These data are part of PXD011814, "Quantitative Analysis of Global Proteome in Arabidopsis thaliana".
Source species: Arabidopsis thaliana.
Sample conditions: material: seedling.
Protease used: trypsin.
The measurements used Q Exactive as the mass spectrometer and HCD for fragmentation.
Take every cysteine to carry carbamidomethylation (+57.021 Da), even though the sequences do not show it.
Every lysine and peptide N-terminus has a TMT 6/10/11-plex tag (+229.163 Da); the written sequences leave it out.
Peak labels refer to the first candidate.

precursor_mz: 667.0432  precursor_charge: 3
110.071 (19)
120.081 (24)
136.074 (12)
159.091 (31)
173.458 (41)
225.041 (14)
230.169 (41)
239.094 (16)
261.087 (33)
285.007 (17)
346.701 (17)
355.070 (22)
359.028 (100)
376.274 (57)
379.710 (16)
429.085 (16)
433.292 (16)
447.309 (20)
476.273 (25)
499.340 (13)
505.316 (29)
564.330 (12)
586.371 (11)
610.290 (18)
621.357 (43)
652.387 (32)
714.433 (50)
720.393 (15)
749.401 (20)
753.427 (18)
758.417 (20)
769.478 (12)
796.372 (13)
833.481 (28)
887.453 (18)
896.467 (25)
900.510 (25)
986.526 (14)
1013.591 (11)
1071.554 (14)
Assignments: imm H (110.071); imm W (159.091); tag ion (230.169); y1+ (376.274); y5++ (379.710); y2+ (433.292); y3+ (564.330); b4+ (586.371); y4+ (621.357); b5+ (714.433); y5+ (758.417); y6+ (887.453); b6+ (900.510); y7+ (986.526); b7+ (1013.591)
Peptide candidates: {"LTAAQWLVEHGMGK": "99%"}
PTMs: only the fixed ones
Theoretical neutral mass: 1998.1126 Da
Matched intensity: 39%
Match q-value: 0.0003